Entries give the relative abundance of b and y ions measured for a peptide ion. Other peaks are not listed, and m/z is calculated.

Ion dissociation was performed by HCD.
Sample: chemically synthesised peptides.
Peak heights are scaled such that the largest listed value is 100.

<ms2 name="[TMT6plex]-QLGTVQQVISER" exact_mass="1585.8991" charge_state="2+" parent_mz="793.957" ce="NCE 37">
<x>175.119 304.162 358.229 391.194 471.313 504.278 528.334 603.346 629.382 728.450 731.405 856.509 859.463 958.532 984.568 1059.579 1083.636 1116.601 1196.720 1229.685 1283.752</x>
<intensity>60.0 7.0 100.0 14.0 29.0 10.0 18.0 8.0 40.0 38.0 7.0 28.0 13.0 10.0 28.0 8.0 15.0 37.0 5.0 35.0 2.0</intensity>
<ann>"y1" "y2" "b1" "y3" "b2" "y4" "b3" "y5" "b4" "b5" "y6" "b6" "y7" "y8" "b7" "y9" "b8" "y10" "b9" "y11" "b10"</ann>
</ms2>

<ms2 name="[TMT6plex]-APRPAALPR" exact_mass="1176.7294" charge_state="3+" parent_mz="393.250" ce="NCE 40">
<x>175.119 272.172 277.684 301.207 312.695 326.211 361.729 385.256 397.248 398.260 439.272 453.790 456.293 527.330 624.383 722.451 793.488</x>
<intensity>99.0 39.0 15.0 100.0 4.0 3.0 15.0 9.0 17.0 4.0 11.0 5.0 26.0 43.0 76.0 10.0 3.0</intensity>
<ann>"y1" "y2" "b3++" "b1" "y6++" "b4++" "b5++" "y3" "b6++" "b2" "y8++" "b7++" "y4" "y5" "y6" "b5" "b6"</ann>
</ms2>

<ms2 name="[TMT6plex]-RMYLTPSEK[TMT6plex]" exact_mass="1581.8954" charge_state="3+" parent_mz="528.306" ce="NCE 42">
<x>193.639 259.160 340.691 345.205 376.276 386.271 397.233 447.757 496.283 505.318 517.312 539.799 592.350 680.375 689.403 790.451 793.459 894.507 1207.634</x>
<intensity>21.0 15.0 28.0 25.0 89.0 20.0 21.0 14.0 4.0 41.0 7.0 4.0 100.0 19.0 98.0 10.0 12.0 7.0 2.0</intensity>
<ann>"b1++" "b2++" "b3++" "y4++" "y1" "b1" "b4++" "b5++" "b6++" "y2" "b2" "b7++" "y3" "b3" "y4" "y5" "b4" "b5" "b8"</ann>
</ms2>

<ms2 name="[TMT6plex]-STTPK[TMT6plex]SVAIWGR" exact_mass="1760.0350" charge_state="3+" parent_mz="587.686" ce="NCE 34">
<x>175.119 232.140 317.202 418.220 418.250 487.308 519.298 530.824 573.353 580.358 602.341 615.877 621.880 672.419 701.409 722.927 765.458 788.441 793.969</x>
<intensity>33.0 6.0 15.0 8.0 5.0 13.0 16.0 17.0 95.0 44.0 17.0 96.0 49.0 100.0 8.0 22.0 15.0 8.0 30.0</intensity>
<ann>"y1" "y2" "b1" "y3" "b2" "b5++" "b3" "b6++" "y8++" "b7++" "y5" "b8++" "y9++" "b9++" "y6" "y11++" "b10++" "y7" "b11++"</ann>
</ms2>

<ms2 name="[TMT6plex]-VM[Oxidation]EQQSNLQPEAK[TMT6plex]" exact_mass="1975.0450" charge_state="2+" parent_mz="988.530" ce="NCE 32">
<x>329.239 376.276 447.313 476.274 576.355 605.317 673.408 733.375 801.467 861.434 914.551 1028.594 1062.509 1115.626 1175.593 1243.684 1303.651 1371.743 1500.786 1529.747 1600.784 1647.821</x>
<intensity>17.0 21.0 26.0 5.0 2.0 6.0 100.0 6.0 14.0 7.0 9.0 7.0 7.0 11.0 10.0 5.0 22.0 5.0 3.0 3.0 2.0 2.0</intensity>
<ann>"b1" "y1" "y2" "b2" "y3" "b3" "y4" "b4" "y5" "b5" "y6" "y7" "b7" "y8" "b8" "y9" "b9" "y10" "y11" "b11" "b12" "y12"</ann>
</ms2>

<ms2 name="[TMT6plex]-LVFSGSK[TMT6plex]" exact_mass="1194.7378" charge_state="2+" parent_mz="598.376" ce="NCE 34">
<x>343.254 376.276 442.323 463.308 520.329 589.391 607.361 676.423 733.445 754.430 820.477 853.498</x>
<intensity>100.0 21.0 73.0 12.0 30.0 40.0 54.0 17.0 6.0 72.0 8.0 65.0</intensity>
<ann>"b1" "y1" "b2" "y2" "y3" "b3" "y4" "b4" "b5" "y5" "b6" "y6"</ann>
</ms2>

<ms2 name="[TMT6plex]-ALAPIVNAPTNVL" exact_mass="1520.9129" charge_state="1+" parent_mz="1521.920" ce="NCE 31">
<x>301.207 414.291 485.328 543.314 582.381 614.351 695.465 794.534 908.577 979.614 1037.599 1177.714 1291.757 1390.826</x>
<intensity>17.0 36.0 100.0 17.0 15.0 5.0 56.0 47.0 74.0 73.0 5.0 3.0 9.0 9.0</intensity>
<ann>"b1" "b2" "b3" "y5" "b4" "y6" "b5" "b6" "b7" "b8" "y10" "b10" "b11" "b12"</ann>
</ms2>

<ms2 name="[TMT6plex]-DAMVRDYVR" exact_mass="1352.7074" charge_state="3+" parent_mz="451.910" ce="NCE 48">
<x>175.119 274.187 345.197 401.726 404.227 416.234 437.251 459.239 469.747 505.266 547.275 552.278 646.343</x>
<intensity>80.0 10.0 76.0 12.0 3.0 100.0 39.0 27.0 2.0 7.0 39.0 16.0 6.0</intensity>
<ann>"y1" "y2" "b1" "b5++" "y6++" "b2" "y3" "b6++" "y7++" "y8++" "b3" "y4" "b4"</ann>
</ms2>

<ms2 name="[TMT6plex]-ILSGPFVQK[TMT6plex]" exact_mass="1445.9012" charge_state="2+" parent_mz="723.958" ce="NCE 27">
<x>343.254 376.276 424.266 452.776 456.338 504.334 543.370 552.834 600.392 603.403 844.513 847.524 904.545 943.581 991.577 1104.661</x>
<intensity>100.0 38.0 4.0 2.0 69.0 34.0 36.0 7.0 30.0 10.0 5.0 16.0 19.0 10.0 28.0 29.0</intensity>
<ann>"b1" "y1" "y5++" "y6++" "b2" "y2" "b3" "y8++" "b4" "y3" "b6" "y5" "y6" "b7" "y7" "y8"</ann>
</ms2>

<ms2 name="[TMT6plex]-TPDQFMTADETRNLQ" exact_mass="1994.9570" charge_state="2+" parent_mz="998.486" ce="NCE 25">
<x>147.076 331.218 543.298 631.352 671.356 760.395 811.888 818.425 833.380 868.909 875.422 925.451 946.459 949.465 1047.506 1121.550 1178.547 1236.577 1325.615 1365.619 1453.674 1665.754</x>
<intensity>6.0 100.0 90.0 43.0 11.0 51.0 13.0 12.0 25.0 15.0 6.0 64.0 8.0 12.0 14.0 6.0 8.0 38.0 8.0 22.0 42.0 33.0</intensity>
<ann>"y1" "b1" "b3" "y5" "b4" "y6" "b12++" "b5" "y14++" "b13++" "y7" "b14++" "y8" "b6" "y9" "b8" "y10" "b9" "y11" "b10" "y12" "y14"</ann>
</ms2>

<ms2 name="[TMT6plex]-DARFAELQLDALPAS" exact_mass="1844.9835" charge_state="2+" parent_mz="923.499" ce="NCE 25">
<x>274.140 345.197 387.224 580.817 637.359 694.872 730.391 786.933 835.459 870.978 919.484 1032.568 1388.737 1459.774 1572.858</x>
<intensity>66.0 9.0 6.0 2.0 3.0 33.0 47.0 100.0 5.0 12.0 2.0 1.0 1.0 2.0 5.0</intensity>
<ann>"y3" "b1" "y4" "b8++" "b9++" "b10++" "b11++" "b12++" "b13++" "b14++" "b6" "b7" "b10" "b11" "b12"</ann>
</ms2>

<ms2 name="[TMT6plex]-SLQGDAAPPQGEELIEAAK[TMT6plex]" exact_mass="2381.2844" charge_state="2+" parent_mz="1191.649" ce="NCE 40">
<x>317.202 376.276 430.286 447.313 518.350 558.345 615.366 647.393 730.393 755.919 760.477 801.430 872.468 969.520 1002.603 1131.646 1188.667 1316.726 1413.779 1510.831</x>
<intensity>32.0 26.0 20.0 24.0 25.0 20.0 7.0 21.0 100.0 4.0 12.0 51.0 42.0 3.0 4.0 1.0 6.0 2.0 5.0 9.0</intensity>
<ann>"b1" "y1" "b2" "y2" "y3" "b3" "b4" "y4" "b5" "y12++" "y5" "b6" "b7" "b8" "y7" "y8" "y9" "y10" "y11" "y12"</ann>
</ms2>

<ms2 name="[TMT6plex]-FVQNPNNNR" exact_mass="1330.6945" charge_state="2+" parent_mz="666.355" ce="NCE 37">
<x>175.119 289.162 377.239 476.307 604.366 614.300 718.409 728.343 856.402 955.470 1157.590</x>
<intensity>100.0 11.0 60.0 34.0 56.0 45.0 75.0 23.0 35.0 42.0 30.0</intensity>
<ann>"y1" "y2" "b1" "b2" "b3" "y5" "b4" "y6" "y7" "y8" "b8"</ann>
</ms2>

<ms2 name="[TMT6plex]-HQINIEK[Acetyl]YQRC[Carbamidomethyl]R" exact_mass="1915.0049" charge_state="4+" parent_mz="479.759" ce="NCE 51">
<x>175.119 184.118 248.147 304.690 335.150 361.711 367.229 391.690 476.743 495.288 541.264 608.372</x>
<intensity>20.0 31.0 17.0 2.0 13.0 1.0 100.0 2.0 4.0 22.0 2.0 1.0</intensity>
<ann>"y1" "b1++" "b2++" "b3++" "y2" "b4++" "b1" "y5++" "y6++" "b2" "y7++" "b3"</ann>
</ms2>